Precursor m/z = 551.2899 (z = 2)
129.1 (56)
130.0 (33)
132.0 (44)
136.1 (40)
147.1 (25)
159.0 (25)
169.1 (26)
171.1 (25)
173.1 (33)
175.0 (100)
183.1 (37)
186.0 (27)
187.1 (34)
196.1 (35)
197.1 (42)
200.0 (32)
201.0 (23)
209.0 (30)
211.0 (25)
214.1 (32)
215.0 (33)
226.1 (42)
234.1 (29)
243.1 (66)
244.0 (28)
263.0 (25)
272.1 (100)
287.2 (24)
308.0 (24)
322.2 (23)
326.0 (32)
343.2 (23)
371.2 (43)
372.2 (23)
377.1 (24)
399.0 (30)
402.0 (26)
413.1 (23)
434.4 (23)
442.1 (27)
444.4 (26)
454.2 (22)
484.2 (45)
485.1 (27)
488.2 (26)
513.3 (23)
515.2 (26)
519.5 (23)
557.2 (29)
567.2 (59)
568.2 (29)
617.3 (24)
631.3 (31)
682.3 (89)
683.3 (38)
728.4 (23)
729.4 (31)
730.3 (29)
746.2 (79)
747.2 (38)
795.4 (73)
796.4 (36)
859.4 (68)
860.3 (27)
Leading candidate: NQIDM[+15.9949]LVPR
Conf.: firm
Theoretical neutral mass: 1100.5648 Da
Matched intensity: 28%
Backbone bonds with an ion: 7 of 8
Protein match: Mitofusin-2 (Mfn2, Q8R500)
Stretches of unproven order: N1-Q2
Peak assignments:
129.1 (56) <n/a>
130.0 (33) <n/a>
132.0 (44) <n/a>
136.1 (40) <n/a>
147.1 (25) <n/a>
159.0 (25) <n/a>
169.1 (26) <n/a>
171.1 (25) <n/a>
173.1 (33) <n/a>
175.0 (100) <y1>
183.1 (37) <n/a>
186.0 (27) <n/a>
187.1 (34) <n/a>
196.1 (35) <n/a>
197.1 (42) <n/a>
200.0 (32) <n/a>
201.0 (23) <n/a>
209.0 (30) <n/a>
211.0 (25) <n/a>
214.1 (32) <n/a>
215.0 (33) <a2>
226.1 (42) <n/a>
234.1 (29) <n/a>
243.1 (66) <b2>
244.0 (28) <n/a>
263.0 (25) <n/a>
272.1 (100) <y2>
287.2 (24) <n/a>
308.0 (24) <n/a>
322.2 (23) <n/a>
326.0 (32) <n/a>
343.2 (23) <n/a>
371.2 (43) <y3>
372.2 (23) <n/a>
377.1 (24) <n/a>
399.0 (30) <n/a>
402.0 (26) <n/a>
413.1 (23) <n/a>
434.4 (23) <n/a>
442.1 (27) <n/a>
444.4 (26) <n/a>
454.2 (22) <b4-NH3>
484.2 (45) <y4>
485.1 (27) <n/a>
488.2 (26) <n/a>
513.3 (23) <n/a>
515.2 (26) <n/a>
519.5 (23) <n/a>
557.2 (29) <n/a>
567.2 (59) <n/a>
568.2 (29) <n/a>
617.3 (24) <n/a>
631.3 (31) <y5>
682.3 (89) <n/a>
683.3 (38) <n/a>
728.4 (23) <n/a>
729.4 (31) <n/a>
730.3 (29) <n/a>
746.2 (79) <y6>
747.2 (38) <y6 13C>
795.4 (73) <n/a>
796.4 (36) <n/a>
859.4 (68) <y7>
860.3 (27) <y7 13C>

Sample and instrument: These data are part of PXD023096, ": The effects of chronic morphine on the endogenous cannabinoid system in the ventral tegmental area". Sample species: Rattus norvegicus. Experimental condition: strain: Sprague Dawley; material: ventral tegmental area tissue; extract: RIPA lysate, SDS-PAGE in-gel trypsin digest. Data were collected on Orbitrap Fusion Lumos. The fragment scans are low resolution (about ±0.5 m/z).